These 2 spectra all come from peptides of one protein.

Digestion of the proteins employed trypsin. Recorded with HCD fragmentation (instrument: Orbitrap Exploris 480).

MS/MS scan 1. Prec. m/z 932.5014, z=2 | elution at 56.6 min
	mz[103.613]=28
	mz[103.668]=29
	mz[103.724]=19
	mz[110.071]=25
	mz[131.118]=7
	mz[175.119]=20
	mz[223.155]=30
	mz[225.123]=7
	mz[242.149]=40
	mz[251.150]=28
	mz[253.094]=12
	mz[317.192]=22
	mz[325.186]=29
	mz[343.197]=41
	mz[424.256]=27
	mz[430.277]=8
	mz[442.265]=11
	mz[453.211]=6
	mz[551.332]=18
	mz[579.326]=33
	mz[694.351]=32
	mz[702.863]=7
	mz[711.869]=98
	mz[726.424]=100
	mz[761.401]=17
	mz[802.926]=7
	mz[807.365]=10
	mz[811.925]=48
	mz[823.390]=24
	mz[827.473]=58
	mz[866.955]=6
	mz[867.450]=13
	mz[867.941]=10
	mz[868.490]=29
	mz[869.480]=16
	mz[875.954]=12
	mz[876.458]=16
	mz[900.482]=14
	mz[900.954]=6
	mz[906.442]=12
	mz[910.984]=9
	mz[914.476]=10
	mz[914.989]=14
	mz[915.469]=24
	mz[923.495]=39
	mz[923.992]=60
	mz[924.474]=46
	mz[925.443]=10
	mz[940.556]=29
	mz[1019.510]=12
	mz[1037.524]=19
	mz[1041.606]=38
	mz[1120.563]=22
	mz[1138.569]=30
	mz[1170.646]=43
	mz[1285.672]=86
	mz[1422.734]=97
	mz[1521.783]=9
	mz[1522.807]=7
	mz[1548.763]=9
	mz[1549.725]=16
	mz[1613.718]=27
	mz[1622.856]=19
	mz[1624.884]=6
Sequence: IQTVHDETLTPQAIAAR, probability 99%
Matched peaks: 175.119 = y1, 317.192 = y3, 430.277 = y4, 726.424 = y7, 827.473 = y8, 940.556 = y9, 1041.606 = y10, 1170.646 = y11, 1285.672 = y12, 1422.734 = y13, 711.869 = y13++, 761.401 = y14++, 1622.856 = y15, 811.925 = y15++, 875.954 = y16++, 242.149 = b2, 343.197 = b3, 442.265 = b4, 579.326 = b5, 694.351 = b6, 823.390 = b7, 1037.524 = b9, 1138.569 = b10, 702.863 = y13-H2O++, 802.926 = y15-H2O++, 866.955 = y16-H2O++, 867.450 = y16-NH3++, 225.123 = b2-NH3, 325.186 = b3-H2O, 424.256 = b4-H2O, 1019.510 = b9-H2O, 1120.563 = b10-H2O, 551.332 = a5, 923.495 = prec-H2O++, 923.992 = prec-NH3++, 253.094 = int. HD, 453.211 = int. TVHD, 110.071 = imm H, 876.458 = y16++ isotope

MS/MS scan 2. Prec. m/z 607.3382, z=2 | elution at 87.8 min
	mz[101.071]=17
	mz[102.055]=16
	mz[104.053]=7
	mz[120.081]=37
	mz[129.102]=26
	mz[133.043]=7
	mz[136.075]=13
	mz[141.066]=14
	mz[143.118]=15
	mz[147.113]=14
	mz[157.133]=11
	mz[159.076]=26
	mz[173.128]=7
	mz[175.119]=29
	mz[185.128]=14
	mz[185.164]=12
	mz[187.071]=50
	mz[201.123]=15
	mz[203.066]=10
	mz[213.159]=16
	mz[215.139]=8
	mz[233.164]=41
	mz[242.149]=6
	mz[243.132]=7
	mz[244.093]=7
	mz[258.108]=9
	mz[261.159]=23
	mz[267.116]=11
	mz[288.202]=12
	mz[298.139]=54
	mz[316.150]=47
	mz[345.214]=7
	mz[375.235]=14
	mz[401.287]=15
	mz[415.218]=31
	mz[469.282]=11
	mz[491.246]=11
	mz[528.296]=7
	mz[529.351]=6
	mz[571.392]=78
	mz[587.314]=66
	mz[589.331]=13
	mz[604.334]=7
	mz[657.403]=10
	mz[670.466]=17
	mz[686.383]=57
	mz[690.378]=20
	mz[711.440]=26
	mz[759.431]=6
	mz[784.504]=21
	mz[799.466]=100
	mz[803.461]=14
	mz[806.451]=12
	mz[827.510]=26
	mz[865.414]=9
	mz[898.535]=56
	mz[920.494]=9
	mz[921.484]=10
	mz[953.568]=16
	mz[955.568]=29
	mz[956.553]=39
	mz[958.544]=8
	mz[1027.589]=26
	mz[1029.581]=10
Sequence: DSIVIVPDLSR, probability 90%
Matched peaks: 175.119 = y1, 375.235 = y3, 587.314 = y5, 686.383 = y6, 799.466 = y7, 898.535 = y8, 203.066 = b2, 316.150 = b3, 415.218 = b4, 298.139 = b3-H2O

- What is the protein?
  Transcription-repair-coupling factor (mfd, A0A6N2SUJ3, Bacteroides intestinalis).

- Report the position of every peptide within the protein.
  DSIVIVPDLSR (224-234), IQTVHDETLTPQAIAAR (269-285).

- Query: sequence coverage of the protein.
  Of the 1131 residues in the protein, the peptides cover 28, or 2%.